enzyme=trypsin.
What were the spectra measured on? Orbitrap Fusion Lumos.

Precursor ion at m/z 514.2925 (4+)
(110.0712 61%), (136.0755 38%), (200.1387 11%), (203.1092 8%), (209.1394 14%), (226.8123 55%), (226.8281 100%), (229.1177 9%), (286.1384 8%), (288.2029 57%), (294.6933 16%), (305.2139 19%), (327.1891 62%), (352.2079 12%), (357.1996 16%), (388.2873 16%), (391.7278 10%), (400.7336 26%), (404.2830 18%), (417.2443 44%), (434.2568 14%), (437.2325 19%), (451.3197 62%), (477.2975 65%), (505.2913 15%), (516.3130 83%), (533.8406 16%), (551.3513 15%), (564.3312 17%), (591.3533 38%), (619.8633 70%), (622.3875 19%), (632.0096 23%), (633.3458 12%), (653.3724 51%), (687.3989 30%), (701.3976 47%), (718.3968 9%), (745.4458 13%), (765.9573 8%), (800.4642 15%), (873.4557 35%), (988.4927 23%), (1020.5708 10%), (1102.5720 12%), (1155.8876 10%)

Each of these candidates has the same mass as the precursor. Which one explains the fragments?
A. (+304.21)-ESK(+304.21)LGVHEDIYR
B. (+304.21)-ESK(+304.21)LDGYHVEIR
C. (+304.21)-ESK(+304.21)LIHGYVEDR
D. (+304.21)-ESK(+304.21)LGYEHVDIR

(+304.21)-ESK(+304.21)LDGYHVEIR, choice B.

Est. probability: 99%
Fragment ions: {"immonium H": 110.07, "immonium Y": 136.08, "internal LD": 229.12, "internal LDG": 286.14, "y_2": 288.20, "cleaved tag": 305.21, "y_5 2+": 327.19, "y_3": 417.24, "b_1": 434.26, "y_7 2+": 437.23, "b_3 2+": 477.30, "y_4": 516.31, "b_4 2+": 533.84, "b_5 2+": 591.35, "b_6 2+": 619.86, "y_5": 653.37, "b_7 2+": 701.40, "y_7": 873.46, "y_8": 988.49}